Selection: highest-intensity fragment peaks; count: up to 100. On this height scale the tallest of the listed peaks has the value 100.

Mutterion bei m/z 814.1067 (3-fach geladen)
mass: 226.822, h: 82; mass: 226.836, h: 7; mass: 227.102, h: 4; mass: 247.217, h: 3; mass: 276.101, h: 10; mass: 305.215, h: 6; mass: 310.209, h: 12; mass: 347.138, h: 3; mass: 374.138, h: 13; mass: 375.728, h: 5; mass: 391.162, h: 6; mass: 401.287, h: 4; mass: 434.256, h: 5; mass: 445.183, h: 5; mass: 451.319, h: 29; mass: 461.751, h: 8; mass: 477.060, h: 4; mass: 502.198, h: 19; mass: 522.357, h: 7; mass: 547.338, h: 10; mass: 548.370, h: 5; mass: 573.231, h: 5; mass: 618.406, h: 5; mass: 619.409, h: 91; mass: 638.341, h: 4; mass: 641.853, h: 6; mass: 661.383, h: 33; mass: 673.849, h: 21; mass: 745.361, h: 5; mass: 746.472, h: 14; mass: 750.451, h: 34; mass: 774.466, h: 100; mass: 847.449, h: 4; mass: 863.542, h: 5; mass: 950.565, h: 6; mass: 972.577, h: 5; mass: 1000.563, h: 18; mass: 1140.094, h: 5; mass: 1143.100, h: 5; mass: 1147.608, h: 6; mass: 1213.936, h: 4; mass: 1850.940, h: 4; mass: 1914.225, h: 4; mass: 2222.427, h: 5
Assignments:
mz,ion
227.102,int(PE)
276.101,int(M[Oxidation]Q)
305.215,cleaved tag
310.209,y3++
347.138,int(M[Oxidation]QA)
374.138,int(PEM[Oxidation])
375.728,y4++
434.256,b1
451.319,y1
502.198,int(PEM[Oxidation]Q)
522.357,y2
547.338,b2
573.231,int(PEM[Oxidation]QA)
619.409,y3
661.383,b3
746.472,a4
750.451,y4
774.466,b4
950.565,y6
1000.563,b6
1147.608,b7
Top candidate: [TMTpro]-EINLPEM[Oxidation]QAGSSIMPAK[TMTpro] 0.99
Mods: a TMTpro tag on the N-terminus, oxidation on M7 and a TMTpro tag on K17 | Error: -0.7 ppm | Intensity explained: 68% | Bonds covered: 11 of 16 | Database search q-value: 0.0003 | Organism: Bdellovibrio bacteriovorus | Precursor neutral mass: 2439.298 Da

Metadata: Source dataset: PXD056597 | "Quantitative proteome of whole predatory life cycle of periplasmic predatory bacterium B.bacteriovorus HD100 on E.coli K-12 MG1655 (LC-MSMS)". The sample material stems from Bdellovibrio bacteriovorus HD100. Sample details: strain: HD100 and K-12 MG1655; material: cell pellet; genotype: wild type; medium: Ca/HEPES buffer. Peptides were produced with trypsin as the protease. Instrument = Orbitrap Fusion Lumos.